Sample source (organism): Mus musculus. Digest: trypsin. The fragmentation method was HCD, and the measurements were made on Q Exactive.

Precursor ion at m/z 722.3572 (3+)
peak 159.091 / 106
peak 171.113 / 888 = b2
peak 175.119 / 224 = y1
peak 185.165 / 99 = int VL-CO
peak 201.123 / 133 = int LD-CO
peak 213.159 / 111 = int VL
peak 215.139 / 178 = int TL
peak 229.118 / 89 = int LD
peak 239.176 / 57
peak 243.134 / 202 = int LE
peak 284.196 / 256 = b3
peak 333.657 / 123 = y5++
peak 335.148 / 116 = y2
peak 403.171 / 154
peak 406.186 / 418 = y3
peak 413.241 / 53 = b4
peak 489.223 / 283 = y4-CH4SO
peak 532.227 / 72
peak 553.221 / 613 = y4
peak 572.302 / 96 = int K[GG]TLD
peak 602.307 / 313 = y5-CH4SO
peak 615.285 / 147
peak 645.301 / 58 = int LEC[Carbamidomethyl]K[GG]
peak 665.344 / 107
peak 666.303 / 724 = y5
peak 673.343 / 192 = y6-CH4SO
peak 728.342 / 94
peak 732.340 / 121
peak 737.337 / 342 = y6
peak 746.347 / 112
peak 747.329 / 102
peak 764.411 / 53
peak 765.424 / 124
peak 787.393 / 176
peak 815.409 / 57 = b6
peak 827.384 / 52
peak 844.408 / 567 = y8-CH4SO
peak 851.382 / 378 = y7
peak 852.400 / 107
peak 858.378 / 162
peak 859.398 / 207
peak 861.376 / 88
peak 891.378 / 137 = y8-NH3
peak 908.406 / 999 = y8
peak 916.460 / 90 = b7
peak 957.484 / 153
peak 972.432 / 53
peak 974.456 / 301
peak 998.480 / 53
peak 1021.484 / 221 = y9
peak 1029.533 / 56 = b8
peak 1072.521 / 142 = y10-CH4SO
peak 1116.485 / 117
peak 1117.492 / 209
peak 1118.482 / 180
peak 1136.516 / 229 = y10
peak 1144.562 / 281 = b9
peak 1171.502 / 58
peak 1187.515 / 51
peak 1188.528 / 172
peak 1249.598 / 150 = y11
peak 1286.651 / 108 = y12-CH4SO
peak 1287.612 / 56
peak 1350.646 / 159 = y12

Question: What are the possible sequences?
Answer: AVLEC[Carbamidomethyl]K[GG]TLDIGNALM[Oxidation]AC[Carbamidomethyl]R
ID confidence: confident, 99%

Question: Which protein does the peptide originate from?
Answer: E3 ubiquitin-protein ligase RNF213 (Rnf213, E9Q555), residues 4290 to 4307 (other genes whose proteins hold it: 1).

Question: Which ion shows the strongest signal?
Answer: m/z 908.406 is due to y8, that is, the last 8 residues (GNALMACR), charge 1+.